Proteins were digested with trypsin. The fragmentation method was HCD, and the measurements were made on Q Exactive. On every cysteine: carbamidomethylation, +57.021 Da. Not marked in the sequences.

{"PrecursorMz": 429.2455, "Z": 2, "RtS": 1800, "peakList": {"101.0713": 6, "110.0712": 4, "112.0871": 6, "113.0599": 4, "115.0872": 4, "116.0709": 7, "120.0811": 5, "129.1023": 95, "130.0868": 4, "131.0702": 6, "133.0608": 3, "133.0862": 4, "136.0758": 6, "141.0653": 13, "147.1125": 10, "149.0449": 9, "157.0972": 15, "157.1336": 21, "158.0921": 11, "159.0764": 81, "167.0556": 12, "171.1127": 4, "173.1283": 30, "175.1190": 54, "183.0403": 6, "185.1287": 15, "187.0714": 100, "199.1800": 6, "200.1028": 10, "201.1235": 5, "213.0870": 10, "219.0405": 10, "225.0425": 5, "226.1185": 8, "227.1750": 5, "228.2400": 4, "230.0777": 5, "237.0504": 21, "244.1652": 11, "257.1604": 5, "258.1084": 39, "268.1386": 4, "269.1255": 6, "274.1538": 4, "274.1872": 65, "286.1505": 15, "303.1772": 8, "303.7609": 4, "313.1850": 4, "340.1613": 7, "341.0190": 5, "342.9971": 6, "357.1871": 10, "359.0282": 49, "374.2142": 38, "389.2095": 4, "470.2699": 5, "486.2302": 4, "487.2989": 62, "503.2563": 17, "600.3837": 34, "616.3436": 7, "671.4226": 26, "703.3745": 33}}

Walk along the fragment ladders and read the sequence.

Charge 2+ and m/z 429.2455 put the neutral mass of the precursor at 856.476 Da.

y-ion series, C-terminus onward, starting at 19.018 (water plus a proton):
y1 175.1190: +156.1012 = R
y2 303.1772: +128.0582 = Q
y3 374.2142: +71.0370 = A
y4 487.2989: +113.0847 = L/I
y5 600.3837: +113.0848 = L/I
y6 671.4226: +71.0389 = A
Last y -> MH+ (whole peptide): 186.06 = tentatively W, or A + D, or E + G, order unknown

b series, reading in from the N-terminus, initial value a proton (1.007):
b 187.0714: +186.0641 = tentatively W, or A + D, or E + G, order unknown
b 258.1084: +71.0370 = A

The steps fix <gap 186.0641>ALLAQR, where a mass stands for residues that they leave open. Leu and Ile weigh the same, so both are written L.

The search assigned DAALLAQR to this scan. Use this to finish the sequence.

186.0641 Da is DA, whose residues add up to 186.064.
Peptide mass: 856.477 Da (calculated).

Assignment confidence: very strong
What each peak is: 101.0713 (Q immonium), 112.0871 (R-17 immonium), 157.1336 (AL-28 internal), 158.0921 (y1-17), 159.0764 (a2), 175.1190 (y1), 185.1287 (AL internal), 187.0714 (b2), 199.1800 (LL-28 internal), 200.1028 (AQ internal), 227.1750 (LL internal), 258.1084 (b3), 286.1505 (y2-17), 303.1772 (y2), 313.1850 (LAQ internal), 357.1871 (y3-17), 374.2142 (y3), 470.2699 (y4-17), 487.2989 (y4), 600.3837 (y5), 671.4226 (y6)